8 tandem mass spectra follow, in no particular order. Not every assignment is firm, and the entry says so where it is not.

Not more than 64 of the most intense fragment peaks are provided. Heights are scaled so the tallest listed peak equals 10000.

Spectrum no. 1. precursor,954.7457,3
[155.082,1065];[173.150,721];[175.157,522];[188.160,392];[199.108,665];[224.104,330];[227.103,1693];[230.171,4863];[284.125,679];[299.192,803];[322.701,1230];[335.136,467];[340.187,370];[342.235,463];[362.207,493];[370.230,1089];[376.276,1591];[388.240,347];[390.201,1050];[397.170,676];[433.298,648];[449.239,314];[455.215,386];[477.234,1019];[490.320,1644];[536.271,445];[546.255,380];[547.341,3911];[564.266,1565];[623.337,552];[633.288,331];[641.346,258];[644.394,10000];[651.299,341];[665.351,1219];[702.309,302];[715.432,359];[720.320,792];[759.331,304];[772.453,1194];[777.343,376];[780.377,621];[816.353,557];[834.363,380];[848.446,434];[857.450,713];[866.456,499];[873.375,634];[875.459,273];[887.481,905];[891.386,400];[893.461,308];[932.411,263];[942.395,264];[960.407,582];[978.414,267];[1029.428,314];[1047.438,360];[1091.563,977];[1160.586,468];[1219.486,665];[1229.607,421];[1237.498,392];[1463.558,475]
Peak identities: 376.276 -> y1 +K(tmt), 433.298 -> y2 +G, 490.320 -> y3 +G, 547.341 -> y4 +G, 644.394 -> y5 +P, 322.701 -> y5²⁺, 715.432 -> y6 +A, 772.453 -> y7 +G, 887.481 -> y8 +D, 390.201 -> b1 +(tmt)-C(cam), 477.234 -> b2 +S, 564.266 -> b3 +S, 651.299 -> b4 +S, 546.255 -> b3-H2O, 633.288 -> b4-H2O, 720.320 -> b5-H3PO4, 777.343 -> b6-H3PO4, 834.363 -> b7-H3PO4, 891.386 -> b8-H3PO4, 978.414 -> b9-H3PO4, 1237.498 -> b12-H3PO4, 362.207 -> a1, 449.239 -> a2, 536.271 -> a3, 155.082 -> GP internal, 199.108 -> PE-CO internal, 227.103 -> PE internal, 284.125 -> GPE internal, 340.187 -> PEL internal, 455.215 -> PELD internal, 230.171 -> whole tag
ID: (tmt)-C(cam)SSSS(ph)GGGSSGDEDGPELDGAPGGGK(tmt)
Confidence in the match: fair, 75%
Next best: (tmt)-C(cam)SSSSGGGS(ph)SGDEDGPELDGAPGGGK(tmt) [speculative, 10%]; (tmt)-C(cam)SSS(ph)SGGGSSGDEDGPELDGAPGGGK(tmt) [speculative, 10%]; (tmt)-C(cam)SSSSGGGSS(ph)GDEDGPELDGAPGGGK(tmt) [speculative, 5%]
Localization is not certain.

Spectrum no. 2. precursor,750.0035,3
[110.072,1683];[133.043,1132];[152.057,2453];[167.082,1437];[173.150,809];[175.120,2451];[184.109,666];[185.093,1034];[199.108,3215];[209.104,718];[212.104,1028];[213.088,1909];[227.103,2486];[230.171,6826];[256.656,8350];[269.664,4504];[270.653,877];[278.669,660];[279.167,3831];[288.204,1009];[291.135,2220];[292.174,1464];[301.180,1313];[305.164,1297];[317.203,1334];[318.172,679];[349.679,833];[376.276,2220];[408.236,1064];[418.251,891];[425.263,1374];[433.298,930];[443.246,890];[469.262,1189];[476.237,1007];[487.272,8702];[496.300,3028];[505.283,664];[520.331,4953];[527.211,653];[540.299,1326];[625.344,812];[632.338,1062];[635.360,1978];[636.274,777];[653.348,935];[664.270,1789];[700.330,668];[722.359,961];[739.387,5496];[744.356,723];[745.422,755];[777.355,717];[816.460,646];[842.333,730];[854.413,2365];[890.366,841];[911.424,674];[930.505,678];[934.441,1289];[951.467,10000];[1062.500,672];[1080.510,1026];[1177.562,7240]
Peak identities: 175.120 -> y1 +R, 288.204 -> y2 +I, 425.263 -> y3 +H, 496.300 -> y4 +A, 625.344 -> y5 +E, 739.387 -> y6 +N, 854.413 -> y7 +D, 951.467 -> y8 +P, 476.237 -> y8²⁺, 1080.510 -> y9 +E, 1177.562 -> y10 +P, 317.203 -> b1 +(tmt)-S, 418.251 -> b2 +T, 842.333 -> b5 +S(ph)PC(cam), 408.236 -> y3-NH3, 722.359 -> y6-NH3, 934.441 -> y8-NH3, 1062.500 -> y9-H2O, 487.272 -> b3-H3PO4, 185.093 -> PD-CO internal, 199.108 -> TP internal, 209.104 -> AH internal, 213.088 -> PD internal, 227.103 -> PE internal, 527.211 -> PDNEA internal, 664.270 -> PDNEAH internal, 110.072 -> H immonium, 133.043 -> C(cam) immonium, 230.171 -> whole tag
ID: (tmt)-STS(ph)PC(cam)QTPEPDNEAHIR
Confidence in the match: good, 90%
Next best: (tmt)-STSPC(cam)QT(ph)PEPDNEAHIR [speculative, 10%]
Localization is not certain.

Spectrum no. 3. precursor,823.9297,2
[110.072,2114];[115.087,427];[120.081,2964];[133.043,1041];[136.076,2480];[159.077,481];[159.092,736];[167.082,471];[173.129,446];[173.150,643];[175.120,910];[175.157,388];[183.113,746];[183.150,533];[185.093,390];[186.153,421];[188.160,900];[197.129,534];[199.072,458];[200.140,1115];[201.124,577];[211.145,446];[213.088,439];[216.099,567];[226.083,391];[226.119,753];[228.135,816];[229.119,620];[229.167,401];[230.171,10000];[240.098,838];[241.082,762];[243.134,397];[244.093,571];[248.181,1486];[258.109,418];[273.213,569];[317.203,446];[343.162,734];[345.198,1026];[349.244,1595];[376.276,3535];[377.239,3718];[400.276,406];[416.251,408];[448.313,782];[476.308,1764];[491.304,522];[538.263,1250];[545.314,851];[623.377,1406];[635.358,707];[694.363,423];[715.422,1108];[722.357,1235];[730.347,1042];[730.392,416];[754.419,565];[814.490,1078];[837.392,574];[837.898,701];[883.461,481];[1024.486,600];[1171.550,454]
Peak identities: 376.276 -> y1 +K(tmt), 491.304 -> y2 +N(deam), 635.358 -> y4 +GS, 1024.486 -> y7 +MEE, 1171.550 -> y8 +F, 377.239 -> b1 +(tmt)-F, 476.308 -> b2 +V, 623.377 -> b3 +F, 754.419 -> b4 +M, 883.461 -> b5 +E, 349.244 -> a1, 448.313 -> a2, 120.081 -> F immonium, 230.171 -> whole tag
ID: (tmt)-FVFMEEGSN(deam)K(tmt)
Confidence in the match: firm, 99%

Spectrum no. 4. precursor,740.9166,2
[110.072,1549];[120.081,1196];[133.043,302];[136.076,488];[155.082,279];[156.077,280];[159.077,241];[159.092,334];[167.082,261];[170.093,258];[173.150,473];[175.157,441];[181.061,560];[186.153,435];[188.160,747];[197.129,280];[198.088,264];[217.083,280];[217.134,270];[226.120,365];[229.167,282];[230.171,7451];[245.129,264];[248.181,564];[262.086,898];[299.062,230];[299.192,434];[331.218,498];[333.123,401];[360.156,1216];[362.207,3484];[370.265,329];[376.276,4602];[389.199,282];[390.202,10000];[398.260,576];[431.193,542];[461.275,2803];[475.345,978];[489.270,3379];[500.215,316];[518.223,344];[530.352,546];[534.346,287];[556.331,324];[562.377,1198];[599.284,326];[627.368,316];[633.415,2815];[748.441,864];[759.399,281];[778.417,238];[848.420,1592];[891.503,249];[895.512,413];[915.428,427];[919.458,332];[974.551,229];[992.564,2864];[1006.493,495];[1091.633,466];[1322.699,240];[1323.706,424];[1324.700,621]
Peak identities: 376.276 -> y1 +K(tmt), 475.345 -> y2 +V, 562.377 -> y3 +S, 633.415 -> y4 +A, 748.441 -> y5 +N(deam), 895.512 -> y6 +F, 992.564 -> y7 +P, 1091.633 -> y8 +V, 390.202 -> b1 +(tmt)-C(cam), 489.270 -> b2 +V, 848.420 -> b5 +PFN(deam), 919.458 -> b6 +A, 1006.493 -> b7 +S, 974.551 -> y7-H2O, 362.207 -> a1, 461.275 -> a2, 159.077 -> AS internal, 197.129 -> VP internal, 217.134 -> PF-CO internal, 245.129 -> PF internal, 360.156 -> PFN(deam) internal, 431.193 -> PFN(deam)A internal, 518.223 -> PFN(deam)AS internal, 120.081 -> F immonium, 133.043 -> C(cam) immonium, 230.171 -> whole tag
ID: (tmt)-C(cam)VPFN(deam)ASVK(tmt)
Confidence in the match: firm, 99%

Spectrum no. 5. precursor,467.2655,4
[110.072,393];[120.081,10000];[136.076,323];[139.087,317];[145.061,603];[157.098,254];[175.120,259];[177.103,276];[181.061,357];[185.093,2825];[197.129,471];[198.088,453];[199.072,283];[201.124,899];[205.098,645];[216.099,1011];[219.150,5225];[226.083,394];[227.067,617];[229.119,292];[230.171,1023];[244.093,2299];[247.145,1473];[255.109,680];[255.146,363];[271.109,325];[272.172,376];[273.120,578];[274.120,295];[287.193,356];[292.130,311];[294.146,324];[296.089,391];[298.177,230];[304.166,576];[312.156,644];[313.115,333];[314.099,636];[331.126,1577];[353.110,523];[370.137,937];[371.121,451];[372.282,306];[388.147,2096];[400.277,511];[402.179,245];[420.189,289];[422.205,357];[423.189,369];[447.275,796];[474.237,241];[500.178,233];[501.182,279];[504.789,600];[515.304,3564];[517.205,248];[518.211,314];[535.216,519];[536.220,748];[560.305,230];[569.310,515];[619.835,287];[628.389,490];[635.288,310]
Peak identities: 175.120 -> y1 +R, 272.172 -> y2 +P, 447.275 -> y5²⁺ +TYK(tmt), 504.789 -> y6²⁺ +D, 569.310 -> y7²⁺ +E, 619.835 -> y8²⁺ +T, 287.193 -> b1 +(tmt)-G, 400.277 -> b2 +L, 515.304 -> b3 +N(deam), 628.389 -> b4 +L, 255.146 -> y2-NH3, 560.305 -> y7-H2O²⁺, 372.282 -> a2, 136.076 -> Y immonium, 230.171 -> whole tag
ID: (tmt)-GLN(deam)LTEDTYK(tmt)PR
Confidence in the match: firm, 99%

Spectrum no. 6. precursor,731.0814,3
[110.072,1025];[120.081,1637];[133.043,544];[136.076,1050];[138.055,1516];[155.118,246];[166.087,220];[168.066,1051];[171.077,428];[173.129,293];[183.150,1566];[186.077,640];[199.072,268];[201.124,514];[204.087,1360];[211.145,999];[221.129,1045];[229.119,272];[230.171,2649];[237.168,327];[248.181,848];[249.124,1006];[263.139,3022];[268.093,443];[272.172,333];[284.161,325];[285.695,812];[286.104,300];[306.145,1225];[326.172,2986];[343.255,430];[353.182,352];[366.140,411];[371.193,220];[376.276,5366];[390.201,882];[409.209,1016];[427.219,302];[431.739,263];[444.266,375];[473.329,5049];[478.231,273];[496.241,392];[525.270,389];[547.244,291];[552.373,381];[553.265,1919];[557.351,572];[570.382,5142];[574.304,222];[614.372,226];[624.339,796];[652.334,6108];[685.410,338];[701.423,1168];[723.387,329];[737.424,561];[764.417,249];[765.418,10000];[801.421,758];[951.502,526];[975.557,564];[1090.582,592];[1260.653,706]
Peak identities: 376.276 -> y1 +K(tmt), 473.329 -> y2 +P, 237.168 -> y2²⁺, 570.382 -> y3 +P, 285.695 -> y3²⁺, 701.423 -> y4 +M, 390.201 -> b1 +(tmt)-C(cam), 553.265 -> b2 +Y, 652.334 -> b3 +V, 765.418 -> b4 +I, 975.557 -> b6 +PL, 1090.582 -> b7 +N(deam), 552.373 -> y3-H2O, 1260.653 -> b9-H2O, 525.270 -> a2, 624.339 -> a3, 737.424 -> a4, 173.129 -> SI-CO internal, 183.150 -> IP-CO internal, 201.124 -> SI internal, 211.145 -> IP internal, 229.119 -> LN(deam) internal, 263.139 -> YV internal, 326.172 -> PLN(deam) internal, 427.219 -> PLN(deam)T internal, 133.043 -> C(cam) immonium, 136.076 -> Y immonium, 230.171 -> whole tag
ID: (tmt)-C(cam)YVIPLN(deam)TSIVMPPK(tmt)
Confidence in the match: firm, 99%

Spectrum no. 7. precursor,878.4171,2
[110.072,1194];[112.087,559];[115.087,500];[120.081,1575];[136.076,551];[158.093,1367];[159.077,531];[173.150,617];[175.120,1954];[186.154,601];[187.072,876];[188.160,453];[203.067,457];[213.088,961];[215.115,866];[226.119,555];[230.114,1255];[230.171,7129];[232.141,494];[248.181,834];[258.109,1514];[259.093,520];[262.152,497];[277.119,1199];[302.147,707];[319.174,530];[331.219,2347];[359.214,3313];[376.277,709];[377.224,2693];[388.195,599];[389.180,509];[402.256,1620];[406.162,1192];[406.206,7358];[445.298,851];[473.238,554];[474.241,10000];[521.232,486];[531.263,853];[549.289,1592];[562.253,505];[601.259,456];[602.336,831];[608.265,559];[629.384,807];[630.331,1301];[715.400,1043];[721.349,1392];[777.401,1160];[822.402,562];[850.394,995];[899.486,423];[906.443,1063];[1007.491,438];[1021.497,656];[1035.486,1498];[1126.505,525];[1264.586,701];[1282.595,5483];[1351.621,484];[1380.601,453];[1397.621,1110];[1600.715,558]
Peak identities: 175.120 -> y1 +R, 232.141 -> y2 +G, 319.174 -> y3 +S, 406.206 -> y4 +S, 521.232 -> y5 +N(deam), 608.265 -> y6 +S, 721.349 -> y7 +I, 850.394 -> y8 +E, 1126.505 -> y10 +FE, 1282.595 -> y12 +GV, 1397.621 -> y13 +N(deam), 359.214 -> b1 +(tmt)-E, 474.241 -> b2 +N(deam), 531.263 -> b3 +G, 630.331 -> b4 +V, 777.401 -> b5 +F, 906.443 -> b6 +E, 1035.486 -> b7 +E, 158.093 -> y1-NH3, 215.115 -> y2-NH3, 302.147 -> y3-NH3, 388.195 -> y4-H2O, 389.180 -> y4-NH3, 1264.586 -> y12-H2O, 1380.601 -> y13-NH3, 331.219 -> a1, 602.336 -> a4, 1007.491 -> a7, 203.067 -> SN(deam) internal, 259.093 -> EE internal, 277.119 -> FE internal, 406.162 -> FEE internal, 112.087 -> R-NH3 immonium, 120.081 -> F immonium, 230.171 -> whole tag
ID: (tmt)-EN(deam)GVFEEISN(deam)SSGR
Confidence in the match: firm, 99%

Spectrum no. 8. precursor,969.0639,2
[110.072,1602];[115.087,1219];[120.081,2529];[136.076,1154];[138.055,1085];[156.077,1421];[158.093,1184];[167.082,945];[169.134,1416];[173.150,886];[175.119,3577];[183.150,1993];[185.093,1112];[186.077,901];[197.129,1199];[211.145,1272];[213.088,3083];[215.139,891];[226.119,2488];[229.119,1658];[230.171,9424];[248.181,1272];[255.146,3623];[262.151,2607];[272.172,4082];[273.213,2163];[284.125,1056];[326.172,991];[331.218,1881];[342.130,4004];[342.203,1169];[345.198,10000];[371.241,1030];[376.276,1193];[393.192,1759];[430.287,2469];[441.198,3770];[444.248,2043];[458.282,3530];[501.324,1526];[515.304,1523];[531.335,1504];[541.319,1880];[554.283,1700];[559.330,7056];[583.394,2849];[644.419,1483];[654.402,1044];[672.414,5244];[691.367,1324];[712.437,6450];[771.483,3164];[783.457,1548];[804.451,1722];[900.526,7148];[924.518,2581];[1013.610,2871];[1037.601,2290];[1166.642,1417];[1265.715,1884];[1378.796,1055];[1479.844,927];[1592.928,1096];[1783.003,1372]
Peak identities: 175.119 -> y1 +R, 272.172 -> y2 +P, 371.241 -> y3 +V, 583.394 -> y5 +VI, 712.437 -> y6 +E, 924.518 -> y8 +PD, 1037.601 -> y9 +L, 1166.642 -> y10 +E, 1265.715 -> y11 +V, 1378.796 -> y12 +I, 1479.844 -> y13 +T, 1592.928 -> y14 +L, 345.198 -> b1 +(tmt)-N(deam), 458.282 -> b2 +L, 559.330 -> b3 +T, 672.414 -> b4 +I, 771.483 -> b5 +V, 900.526 -> b6 +E, 1013.610 -> b7 +L, 158.093 -> y1-NH3, 255.146 -> y2-NH3, 541.319 -> b3-H2O, 654.402 -> b4-H2O, 430.287 -> a2, 531.335 -> a3, 644.419 -> a4, 169.134 -> VP-CO internal, 183.150 -> LP-CO internal, 185.093 -> PD-CO internal, 197.129 -> VP internal, 211.145 -> LP internal, 213.088 -> PD internal, 215.139 -> LT internal, 229.119 -> VE internal, 326.172 -> LPD internal, 342.130 -> PDE internal, 342.203 -> IVE internal, 441.198 -> PDEV internal, 554.283 -> PDEVI internal, 230.171 -> whole tag
ID: (tmt)-N(deam)LTIVELPDEVIVPR
Confidence in the match: firm, 99%

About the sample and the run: Taxonomy: Mus musculus. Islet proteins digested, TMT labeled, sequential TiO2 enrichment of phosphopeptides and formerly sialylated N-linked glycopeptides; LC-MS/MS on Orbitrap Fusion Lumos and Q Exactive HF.